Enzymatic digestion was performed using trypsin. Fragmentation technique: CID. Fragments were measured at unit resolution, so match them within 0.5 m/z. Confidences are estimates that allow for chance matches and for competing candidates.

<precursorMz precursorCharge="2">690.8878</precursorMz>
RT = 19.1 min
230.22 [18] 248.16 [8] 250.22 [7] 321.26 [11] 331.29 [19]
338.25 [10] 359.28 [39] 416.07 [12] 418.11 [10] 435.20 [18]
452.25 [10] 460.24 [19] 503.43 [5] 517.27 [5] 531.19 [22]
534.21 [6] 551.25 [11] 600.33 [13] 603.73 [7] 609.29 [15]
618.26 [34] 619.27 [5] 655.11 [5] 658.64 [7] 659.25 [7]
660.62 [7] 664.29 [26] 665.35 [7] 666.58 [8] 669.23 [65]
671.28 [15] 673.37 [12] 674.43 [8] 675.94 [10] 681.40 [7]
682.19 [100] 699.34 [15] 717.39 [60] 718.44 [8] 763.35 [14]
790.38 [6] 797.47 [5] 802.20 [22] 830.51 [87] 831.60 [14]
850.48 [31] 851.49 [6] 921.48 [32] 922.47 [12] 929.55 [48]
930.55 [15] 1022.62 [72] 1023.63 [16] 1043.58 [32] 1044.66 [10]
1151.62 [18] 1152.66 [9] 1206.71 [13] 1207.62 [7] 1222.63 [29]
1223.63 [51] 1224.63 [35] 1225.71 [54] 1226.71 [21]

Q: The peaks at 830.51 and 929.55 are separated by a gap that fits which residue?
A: The gap equals 99.04 and corresponds to valine (V), which has a residue mass of 99.07.

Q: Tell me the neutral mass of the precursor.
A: 1379.761 Da, where the mass equals 2 times (m/z − 1.00728).

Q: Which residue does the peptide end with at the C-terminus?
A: Arginine (R).

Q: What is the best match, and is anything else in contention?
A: (+229.16)-ETASVLVNYR, 99%

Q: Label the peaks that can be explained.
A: precursor-H2O^2+ (682.19); b6 (830.51); y9 (1022.62); b5 (717.39); b7 (929.55); b1 (359.28); b4 (618.26); b8 (1043.58); y8 (921.48); y7 (850.48); y5 (664.29); b3 (531.19); b2 (460.24); a1 (331.29); y3-NH3 (435.20); y9 isotope (1023.63); b5-H2O (699.34); b7 isotope (930.55); b6 isotope (831.60); y6 (763.35); b9 (1206.71); b4-H2O (600.33); y8 isotope (922.47); y4 (551.25); b8 isotope (1044.66); y3 (452.25); y2 (338.25); b5 isotope (718.44); y5 isotope (665.35); b9 isotope (1207.62); y4-NH3 (534.21); y7 isotope (851.49); b4 isotope (619.27)

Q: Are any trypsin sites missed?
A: There are none.

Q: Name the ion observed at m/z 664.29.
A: The peak at m/z 664.29 belongs to y5, i.e. the last 5 residues (LVNYR), charge 1+.

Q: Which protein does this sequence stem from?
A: Intersectin-2 (ITSN2, Q9NZM3), residues 754 to 763.

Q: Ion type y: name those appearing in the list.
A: y2, y3, y4, y5, y6, y7, y8 and y9.